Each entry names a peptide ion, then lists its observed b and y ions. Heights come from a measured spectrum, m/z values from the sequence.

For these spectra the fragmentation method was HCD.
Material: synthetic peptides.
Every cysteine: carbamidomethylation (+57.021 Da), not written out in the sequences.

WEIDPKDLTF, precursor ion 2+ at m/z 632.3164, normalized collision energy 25
166.09: 42 "y1"
267.13: 25 "y2"
316.13: 100 "b2"
429.21: 11 "b3"
499.25: 2 "b8(2+)"
544.24: 17 "b4"
549.78: 9 "b9(2+)"
720.39: 81 "y6"
769.39: 1 "b6"
835.42: 27 "y7"
884.41: 2 "b7"
948.50: 58 "y8"
997.50: 13 "b8"
1077.55: 13 "y9"
1098.55: 17 "b9"

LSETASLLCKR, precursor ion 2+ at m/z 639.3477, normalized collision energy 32
175.12: 24 "y1"
201.12: 25 "b2"
303.21: 6 "y2"
330.17: 4 "b3"
345.21: 1 "y5(2+)"
388.73: 8 "y6(2+)"
424.24: 9 "y7(2+)"
431.21: 8 "b4"
463.24: 25 "y3"
474.77: 31 "y8(2+)"
539.29: 29 "y9(2+)"
576.33: 45 "y4"
582.81: 56 "y10(2+)"
689.41: 31 "y5"
702.37: 2 "b7"
776.44: 100 "y6"
847.48: 71 "y7"
948.53: 68 "y8"
1077.57: 35 "y9"
1103.58: 2 "b10"
1164.60: 22 "y10"

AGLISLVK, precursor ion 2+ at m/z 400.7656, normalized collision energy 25
129.07: 17 "b2"
147.11: 13 "y1"
242.15: 28 "b3"
246.18: 13 "y2"
280.19: 2 "y5(2+)"
336.74: 15 "y6(2+)"
355.23: 3 "b4"
359.27: 5 "y3"
365.25: 1 "y7(2+)"
442.27: 1 "b5"
446.30: 77 "y4"
559.38: 100 "y5"
672.47: 34 "y6"
729.49: 64 "y7"

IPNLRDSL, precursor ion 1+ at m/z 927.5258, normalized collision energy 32
325.19: 28 "b3"
438.27: 9 "b4"
594.37: 22 "b5"
603.35: 11 "y5"
709.40: 27 "b6"
717.39: 11 "y6"
796.43: 12 "b7"
814.44: 100 "y7"

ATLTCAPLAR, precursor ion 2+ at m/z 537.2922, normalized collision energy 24
173.09: 18 "b2"
175.12: 4 "y1"
246.16: 1 "y2"
286.18: 4 "b3"
344.18: 9 "y6(2+)"
387.22: 24 "b4"
394.71: 30 "y7(2+)"
451.25: 53 "y8(2+)"
456.29: 49 "y4"
501.77: 9 "y9(2+)"
527.33: 42 "y5"
547.25: 5 "b5"
618.29: 4 "b6"
687.36: 92 "y6"
788.41: 100 "y7"
901.49: 36 "y8"